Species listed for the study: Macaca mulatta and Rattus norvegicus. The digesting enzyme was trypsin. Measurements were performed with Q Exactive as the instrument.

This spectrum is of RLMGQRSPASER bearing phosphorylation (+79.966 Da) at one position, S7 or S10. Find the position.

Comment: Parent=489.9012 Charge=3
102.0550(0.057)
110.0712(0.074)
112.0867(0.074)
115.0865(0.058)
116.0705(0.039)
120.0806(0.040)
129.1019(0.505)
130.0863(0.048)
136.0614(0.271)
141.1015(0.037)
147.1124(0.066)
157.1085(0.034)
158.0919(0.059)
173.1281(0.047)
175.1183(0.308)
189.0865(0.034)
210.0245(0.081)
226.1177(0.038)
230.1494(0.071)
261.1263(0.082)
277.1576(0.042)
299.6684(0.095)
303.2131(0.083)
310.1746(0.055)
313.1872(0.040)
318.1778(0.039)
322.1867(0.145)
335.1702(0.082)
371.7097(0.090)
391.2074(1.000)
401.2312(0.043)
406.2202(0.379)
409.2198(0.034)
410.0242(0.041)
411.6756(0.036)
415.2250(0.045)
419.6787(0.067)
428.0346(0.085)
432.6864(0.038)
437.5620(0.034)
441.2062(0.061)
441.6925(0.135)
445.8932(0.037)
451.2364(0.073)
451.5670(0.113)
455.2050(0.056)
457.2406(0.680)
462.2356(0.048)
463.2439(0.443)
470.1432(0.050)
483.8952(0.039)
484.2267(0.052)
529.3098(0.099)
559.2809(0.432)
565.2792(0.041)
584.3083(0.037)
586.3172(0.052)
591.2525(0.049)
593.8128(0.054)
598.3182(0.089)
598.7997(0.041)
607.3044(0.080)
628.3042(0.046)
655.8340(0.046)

Evidence: b7^2+ at 455.2050 and y5 at 559.2809. Fits S7. Does not fit S10. The site is S7, and the peptide is written RLMGQRS(+79.97)PASER.

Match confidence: near certain, 99%
Interpreted peaks:
imm. E 102.0550
imm. R-17 112.0867
y1-18 157.1085
y1-17 158.0919
y1 175.1183
b6^2+ 371.7097
b3 401.2312
b7-98^2+ 406.2202
y7-18^2+ 432.6864
y7^2+ 441.6925
b7^2+ 455.2050
precursor-98^3+ 457.2406
precursor-18^3+ 483.8952
precursor-17^3+ 484.2267
y5 559.2809
b5 586.3172
y11-98^2+ 607.3044
y6-98 628.3042